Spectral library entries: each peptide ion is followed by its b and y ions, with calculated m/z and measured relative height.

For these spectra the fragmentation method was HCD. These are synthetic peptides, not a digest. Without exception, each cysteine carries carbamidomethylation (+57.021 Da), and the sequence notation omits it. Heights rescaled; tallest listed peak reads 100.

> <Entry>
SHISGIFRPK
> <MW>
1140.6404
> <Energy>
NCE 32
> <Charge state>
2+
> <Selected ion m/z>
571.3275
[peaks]
147.113 Th, 4 "y1"; 225.098 Th, 100 "b2"; 244.166 Th, 5 "y2"; 338.182 Th, 33 "b3"; 425.214 Th, 6 "b4"; 449.748 Th, 4 "b8++";
459.282 Th, 1 "y8++"; 482.236 Th, 2 "b5"; 527.811 Th, 10 "y9++"; 547.335 Th, 6 "y4"; 595.320 Th, 2 "b6"; 660.419 Th, 2 "y5";
717.441 Th, 16 "y6"; 804.473 Th, 66 "y7"; 898.489 Th, 3 "b8"; 917.557 Th, 56 "y8"

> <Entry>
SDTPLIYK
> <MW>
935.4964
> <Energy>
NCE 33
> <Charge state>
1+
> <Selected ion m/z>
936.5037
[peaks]
147.113 Th, 18 "y1"; 203.066 Th, 8 "b2"; 304.114 Th, 28 "b3"; 310.176 Th, 68 "y2"; 401.167 Th, 30 "b4"; 423.260 Th, 51 "y3";
514.251 Th, 100 "b5"; 536.344 Th, 5 "y4"; 627.335 Th, 38 "b6"; 633.397 Th, 74 "y5"; 734.445 Th, 36 "y6"; 790.398 Th, 9 "b7"

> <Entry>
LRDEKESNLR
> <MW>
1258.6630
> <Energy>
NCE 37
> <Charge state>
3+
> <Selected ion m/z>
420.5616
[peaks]
175.119 Th, 49 "y1"; 270.192 Th, 20 "b2"; 288.203 Th, 21 "y2"; 385.219 Th, 61 "b3"; 402.246 Th, 21 "y3"; 489.278 Th, 100 "y4";
514.262 Th, 33 "b4"; 618.321 Th, 68 "y5"; 642.357 Th, 28 "b5"

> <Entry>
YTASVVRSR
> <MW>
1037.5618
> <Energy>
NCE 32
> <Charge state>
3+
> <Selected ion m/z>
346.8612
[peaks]
175.119 Th, 21 "y1"; 259.164 Th, 4 "y4++"; 262.151 Th, 12 "y2"; 265.118 Th, 3 "b2"; 308.698 Th, 8 "y5++"; 352.214 Th, 34 "y6++";
387.733 Th, 100 "y7++"; 418.252 Th, 4 "y3"; 438.257 Th, 100 "y8++"; 517.320 Th, 7 "y4"; 616.389 Th, 5 "y5"; 703.421 Th, 10 "y6";
774.458 Th, 2 "y7"

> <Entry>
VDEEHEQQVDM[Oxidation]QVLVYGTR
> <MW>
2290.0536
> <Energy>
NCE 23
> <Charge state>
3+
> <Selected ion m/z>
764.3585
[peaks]
175.119 Th, 5 "y1"; 333.188 Th, 23 "y3"; 496.251 Th, 37 "y4"; 498.207 Th, 7 "b8++"; 541.787 Th, 11 "y9++"; 547.741 Th, 5 "b9++";
595.320 Th, 39 "y5"; 599.300 Th, 13 "y10++"; 605.255 Th, 10 "b10++"; 678.772 Th, 16 "b11++"; 708.404 Th, 100 "y6"; 742.802 Th, 62 "b12++";
792.336 Th, 74 "b13++"; 807.472 Th, 23 "y7"; 848.878 Th, 27 "b14++"; 867.348 Th, 3 "b7"; 898.412 Th, 14 "b15++"; 935.531 Th, 13 "y8";
979.944 Th, 5 "b16++"; 995.406 Th, 16 "b8"; 1094.475 Th, 20 "b9"; 1197.593 Th, 10 "y10"; 1209.502 Th, 11 "b10"